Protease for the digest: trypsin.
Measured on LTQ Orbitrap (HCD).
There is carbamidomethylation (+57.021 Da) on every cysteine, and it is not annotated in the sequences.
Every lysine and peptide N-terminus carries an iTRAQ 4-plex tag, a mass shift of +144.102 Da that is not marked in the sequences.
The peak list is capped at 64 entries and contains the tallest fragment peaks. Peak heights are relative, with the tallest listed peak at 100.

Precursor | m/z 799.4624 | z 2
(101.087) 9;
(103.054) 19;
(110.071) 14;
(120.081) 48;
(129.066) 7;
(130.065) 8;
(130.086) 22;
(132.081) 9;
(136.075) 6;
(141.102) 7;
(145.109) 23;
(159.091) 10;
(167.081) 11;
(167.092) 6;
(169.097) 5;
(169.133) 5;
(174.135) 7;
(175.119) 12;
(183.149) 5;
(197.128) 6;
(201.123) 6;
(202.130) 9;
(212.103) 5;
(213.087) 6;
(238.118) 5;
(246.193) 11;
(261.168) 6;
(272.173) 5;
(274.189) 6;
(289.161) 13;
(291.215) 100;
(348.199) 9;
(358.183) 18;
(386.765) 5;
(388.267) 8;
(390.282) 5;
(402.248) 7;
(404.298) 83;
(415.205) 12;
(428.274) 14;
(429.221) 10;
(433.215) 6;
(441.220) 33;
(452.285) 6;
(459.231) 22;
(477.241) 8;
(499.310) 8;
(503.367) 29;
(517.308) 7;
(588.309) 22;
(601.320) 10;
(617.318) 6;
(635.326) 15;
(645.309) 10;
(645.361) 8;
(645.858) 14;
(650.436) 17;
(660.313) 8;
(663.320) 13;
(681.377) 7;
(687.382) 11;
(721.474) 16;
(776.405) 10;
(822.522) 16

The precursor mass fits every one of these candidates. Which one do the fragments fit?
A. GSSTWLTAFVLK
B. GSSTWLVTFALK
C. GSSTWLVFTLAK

Best fit: A

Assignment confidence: 0.99
Peaks accounted for:
291.215: y(1)
404.298: y(2)
503.367: y(3)
650.436: y(4)
721.474: y(5)
822.522: y(6)
202.130: b(1)
289.161: b(2)
477.241: b(4)
663.320: b(5)
776.405: b(6)
274.189: y(1)-17
358.183: b(3)-18
459.231: b(4)-18
645.309: b(5)-18
174.135: a(1)
261.168: a(2)
348.199: a(3)
635.326: a(5)
120.081: immonium F
159.091: immonium W
145.109: intact tag